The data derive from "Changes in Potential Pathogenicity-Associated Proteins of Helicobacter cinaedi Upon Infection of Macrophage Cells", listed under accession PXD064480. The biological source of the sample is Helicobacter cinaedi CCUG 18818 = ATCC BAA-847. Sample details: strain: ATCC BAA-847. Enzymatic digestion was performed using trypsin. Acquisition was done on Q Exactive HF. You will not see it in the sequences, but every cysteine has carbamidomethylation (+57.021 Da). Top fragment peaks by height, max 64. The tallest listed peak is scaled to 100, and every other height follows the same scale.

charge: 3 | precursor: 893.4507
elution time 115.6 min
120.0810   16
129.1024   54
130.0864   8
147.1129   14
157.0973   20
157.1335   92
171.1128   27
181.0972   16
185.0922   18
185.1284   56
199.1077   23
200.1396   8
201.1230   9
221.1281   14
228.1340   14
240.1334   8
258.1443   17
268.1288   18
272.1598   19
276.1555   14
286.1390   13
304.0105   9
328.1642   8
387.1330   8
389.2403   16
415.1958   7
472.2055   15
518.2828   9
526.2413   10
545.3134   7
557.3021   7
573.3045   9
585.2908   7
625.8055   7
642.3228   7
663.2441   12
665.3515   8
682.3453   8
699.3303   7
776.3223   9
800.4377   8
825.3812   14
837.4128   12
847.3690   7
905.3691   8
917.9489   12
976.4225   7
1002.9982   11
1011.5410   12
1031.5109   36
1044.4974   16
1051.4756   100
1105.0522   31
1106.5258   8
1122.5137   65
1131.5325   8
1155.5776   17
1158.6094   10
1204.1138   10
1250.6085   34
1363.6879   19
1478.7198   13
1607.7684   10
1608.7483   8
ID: AISPTFGGINLEDIKAPECFEIEK [confident, 99%]
PTMs: only the fixed ones
Error: -0.2 ppm
Labelled peaks: 120.08 = Imm-F, 129.10 = y1-H2O, 130.09 = y1-NH3, 147.11 = y1, 157.10 = internal SP-CO, 157.13 = a2, 171.11 = internal GI, 181.10 = internal PT-H2O, 185.09 = internal SP, 185.13 = b2, 199.11 = internal PT, 200.14 = internal KA, 201.12 = internal IS, 228.13 = internal IN, 258.14 = y2-H2O, 268.13 = internal SPT-H2O, 272.16 = b3, 276.16 = y2, 286.14 = internal SPT, 387.13 = internal PEC, 389.24 = y3, 472.21 = internal NLED, 518.28 = y4, 526.24 = y8^2, 573.30 = internal PTFGGI, 625.81 = y10^2, 663.24 = internal PECFE, 665.35 = y5, 682.35 = y11^2, 825.38 = y6, 917.95 = y15^2, 1003.00 = y17^2, 1031.51 = y18^2, 1051.48 = y8, 1105.05 = y19^2, 1122.51 = y9, 1155.58 = y20^2, 1250.61 = y10, 1363.69 = y11, 1478.72 = y12, 1607.77 = y13